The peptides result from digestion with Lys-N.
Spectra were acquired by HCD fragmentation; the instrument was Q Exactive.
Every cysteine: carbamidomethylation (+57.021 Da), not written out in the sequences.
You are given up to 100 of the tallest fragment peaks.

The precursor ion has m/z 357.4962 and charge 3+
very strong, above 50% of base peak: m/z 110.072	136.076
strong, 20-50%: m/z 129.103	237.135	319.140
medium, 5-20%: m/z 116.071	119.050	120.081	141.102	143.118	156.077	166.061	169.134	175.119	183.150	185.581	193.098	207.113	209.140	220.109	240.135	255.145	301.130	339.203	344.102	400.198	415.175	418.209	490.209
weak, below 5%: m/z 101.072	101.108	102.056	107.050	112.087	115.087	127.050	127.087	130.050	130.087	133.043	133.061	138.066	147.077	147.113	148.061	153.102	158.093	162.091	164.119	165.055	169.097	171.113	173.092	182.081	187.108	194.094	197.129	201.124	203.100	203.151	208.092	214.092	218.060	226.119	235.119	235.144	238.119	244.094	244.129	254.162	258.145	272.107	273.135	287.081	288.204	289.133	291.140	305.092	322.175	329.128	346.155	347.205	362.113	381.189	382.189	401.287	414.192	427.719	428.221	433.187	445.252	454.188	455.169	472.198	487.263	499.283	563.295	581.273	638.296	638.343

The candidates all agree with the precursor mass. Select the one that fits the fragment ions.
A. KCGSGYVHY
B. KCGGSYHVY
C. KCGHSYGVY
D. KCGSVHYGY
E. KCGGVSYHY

Option A.

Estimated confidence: secure
Explained peaks: a1 at 101.108, imm. H at 110.072, imm. C(cam) at 133.043, imm. Y at 136.076, y1 at 182.081, b4-H2O^2+ at 208.092, b2-NH3 at 272.107, CGS-H2O internal at 287.081, b2 at 289.133, y4^2+ at 291.140, y2-H2O at 301.130, CGS internal at 305.092, y2 at 319.140, b3-NH3 at 329.128, b3 at 346.155, CGSG internal at 362.113, y3-H2O at 400.198, b4-H2O at 415.175, y3 at 418.209, b4 at 433.187, b5-H2O at 472.198, b5 at 490.209, y4 at 581.273, y5 at 638.296